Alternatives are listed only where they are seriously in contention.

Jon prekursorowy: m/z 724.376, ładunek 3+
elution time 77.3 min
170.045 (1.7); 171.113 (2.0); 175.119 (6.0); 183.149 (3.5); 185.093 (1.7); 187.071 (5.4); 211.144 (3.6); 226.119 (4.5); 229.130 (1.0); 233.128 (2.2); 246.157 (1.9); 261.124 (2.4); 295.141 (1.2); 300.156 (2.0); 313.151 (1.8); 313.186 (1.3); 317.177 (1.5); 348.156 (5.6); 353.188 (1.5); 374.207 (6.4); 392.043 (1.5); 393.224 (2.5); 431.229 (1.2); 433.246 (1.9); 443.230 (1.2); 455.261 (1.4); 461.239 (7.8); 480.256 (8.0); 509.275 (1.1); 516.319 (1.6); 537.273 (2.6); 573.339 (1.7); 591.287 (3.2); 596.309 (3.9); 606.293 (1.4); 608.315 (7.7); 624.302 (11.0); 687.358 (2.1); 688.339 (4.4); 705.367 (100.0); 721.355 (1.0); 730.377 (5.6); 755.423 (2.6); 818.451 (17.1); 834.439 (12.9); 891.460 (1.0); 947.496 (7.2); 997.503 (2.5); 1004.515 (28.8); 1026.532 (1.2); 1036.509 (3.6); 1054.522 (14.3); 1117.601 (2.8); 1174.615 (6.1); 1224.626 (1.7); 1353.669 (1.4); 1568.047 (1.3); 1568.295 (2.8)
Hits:
#1 SPYLYPLYGLGELPQSFAR, 0.99
Elemental formula: C104H151N23O28 | Calculated monoisotopic mass: 2170.1099 Da | Intensity explained: 93% | Backbone bonds with an ion: 17 of 18 | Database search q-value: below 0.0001 | Protein: Rab GDP dissociation inhibitor (G4VC25) | Position in protein: 227-245 | Taxon: Schistosoma mansoni | Precursor neutral mass: 2170.106 Da
Explained peaks:
171.113: GL internal
175.119: y1
183.149: PL-CO internal
185.093: b2
187.071: GE internal
211.144: PL internal
226.119: PQ internal
229.130: y2-NH3
233.128: PY-CO internal
246.157: y2
261.124: PY internal
295.141: PQS-H2O internal
300.156: LGE internal
313.151: PQS internal
348.156: b3
353.188: y6^2+
374.207: PYL internal
393.224: y3
431.229: PLYG internal
433.246: a4
443.230: b4-H2O
461.239: b4
480.256: y4
537.273: PYLY internal
591.287: y5-NH3
596.309: a5
606.293: b5-H2O
608.315: y5
624.302: b5
687.358: y6-H2O
688.339: y6-NH3
705.367: y6
721.355: b6
818.451: y7
834.439: b7
947.496: y8
997.503: b8
1004.515: y9
1026.532: a9
1036.509: b9-H2O
1054.522: b9
1117.601: y10
1174.615: y11
1224.626: b11
1353.669: b12

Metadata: The sample comes from Schistosoma mansoni. Experimental condition: material: esophageal fragment; time: adult, 45 days after mouse infection. Proteolysis was carried out with trypsin.